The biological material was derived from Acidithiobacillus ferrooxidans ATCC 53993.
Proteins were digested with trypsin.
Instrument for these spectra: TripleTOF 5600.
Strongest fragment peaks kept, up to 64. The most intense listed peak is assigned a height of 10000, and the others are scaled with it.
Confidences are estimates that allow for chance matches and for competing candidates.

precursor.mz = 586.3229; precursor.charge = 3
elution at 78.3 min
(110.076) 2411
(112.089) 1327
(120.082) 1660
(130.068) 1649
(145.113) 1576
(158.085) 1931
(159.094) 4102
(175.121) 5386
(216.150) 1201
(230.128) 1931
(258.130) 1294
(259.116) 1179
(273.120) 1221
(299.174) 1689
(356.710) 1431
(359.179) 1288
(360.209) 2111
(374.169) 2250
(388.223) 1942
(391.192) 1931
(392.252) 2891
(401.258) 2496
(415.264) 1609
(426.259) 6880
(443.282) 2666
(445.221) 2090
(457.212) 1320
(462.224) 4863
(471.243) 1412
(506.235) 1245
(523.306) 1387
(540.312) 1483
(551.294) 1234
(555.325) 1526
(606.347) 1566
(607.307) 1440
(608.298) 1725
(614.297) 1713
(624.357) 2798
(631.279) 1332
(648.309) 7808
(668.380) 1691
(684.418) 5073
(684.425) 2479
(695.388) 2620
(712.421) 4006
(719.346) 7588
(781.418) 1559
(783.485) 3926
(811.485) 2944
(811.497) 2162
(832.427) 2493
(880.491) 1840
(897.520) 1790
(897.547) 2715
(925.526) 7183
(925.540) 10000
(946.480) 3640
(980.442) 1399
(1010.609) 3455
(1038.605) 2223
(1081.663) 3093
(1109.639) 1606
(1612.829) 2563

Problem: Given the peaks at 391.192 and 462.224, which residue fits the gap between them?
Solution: The gap comes to 71.032. The residue that fits is alanine (A), residue mass 71.037.

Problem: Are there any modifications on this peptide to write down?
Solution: Yes. Modification list: an iTRAQ 4-plex tag on the N-terminus.

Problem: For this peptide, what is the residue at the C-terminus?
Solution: Arginine, written R.

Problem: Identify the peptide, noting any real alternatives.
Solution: (itraq4)-AARPTAVNLAWATDR
Match confidence: 0.99
Runners-up: none

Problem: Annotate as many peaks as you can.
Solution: 175.121 y1 +R | 391.192 y3 +TD | 462.224 y4 +A | 648.309 y5 +W | 719.346 y6 +A | 832.427 y7 +L | 946.480 y8 +N | 216.150 b1 +(itraq4)-A | 443.282 b3 +AR | 712.421 b6 +PTA | 356.710 b6(2+) | 811.485 b7 +V | 925.540 b8 +N | 1038.605 b9 +L | 1109.639 b10 +A | 555.325 b10(2+) | 273.120 y2-NH3 | 374.169 y3-NH3 | 631.279 y5-NH3 | 426.259 b3-NH3 | 523.306 b4-NH3 | 624.357 b5-NH3 | 695.388 b6-NH3 | 684.425 a6 | 159.094 immonium W

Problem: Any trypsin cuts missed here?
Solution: Missed cleavages: none.

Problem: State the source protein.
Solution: Methylthioribose-1-phosphate isomerase (mtnA, A0A2W1K5F3), residues 89 to 103.

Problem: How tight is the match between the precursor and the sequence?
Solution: Using the theoretical m/z of 586.3240, one obtains an error of -1.9 ppm.